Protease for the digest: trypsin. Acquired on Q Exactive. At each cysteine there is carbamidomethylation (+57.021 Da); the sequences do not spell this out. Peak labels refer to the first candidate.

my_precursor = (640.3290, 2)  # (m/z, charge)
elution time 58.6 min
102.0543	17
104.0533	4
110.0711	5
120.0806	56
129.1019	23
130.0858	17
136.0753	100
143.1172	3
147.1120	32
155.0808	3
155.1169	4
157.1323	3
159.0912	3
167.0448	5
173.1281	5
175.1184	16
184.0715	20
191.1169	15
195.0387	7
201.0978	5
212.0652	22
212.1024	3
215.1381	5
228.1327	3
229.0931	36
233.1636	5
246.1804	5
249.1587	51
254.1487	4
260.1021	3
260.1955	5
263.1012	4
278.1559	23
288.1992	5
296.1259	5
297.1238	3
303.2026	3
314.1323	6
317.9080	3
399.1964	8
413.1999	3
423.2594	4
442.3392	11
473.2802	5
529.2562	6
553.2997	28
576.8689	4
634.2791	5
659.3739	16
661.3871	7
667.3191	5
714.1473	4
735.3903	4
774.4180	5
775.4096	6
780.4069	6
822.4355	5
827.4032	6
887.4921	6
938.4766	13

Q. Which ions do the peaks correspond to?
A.
136.0753: imm Y
229.0931: b2
147.1120: y1
129.1019: y1-18
212.0652: b2-17
130.0858: y1-17
102.0543: imm E
938.4766: y8
399.1964: b4
780.4069: y6
260.1955: y2
667.3191: y5
201.0978: a2
423.2594: y3

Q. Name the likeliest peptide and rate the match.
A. NNLGTLEDYIK (confidence 99%)

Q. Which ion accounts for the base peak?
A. m/z 136.0753 is labelled imm Y, which refers to the immonium ion of tyrosine.

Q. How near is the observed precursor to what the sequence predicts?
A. Theoretical m/z = 640.3301, thus error = -1.7 ppm.

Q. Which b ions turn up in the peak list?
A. b2 and b4.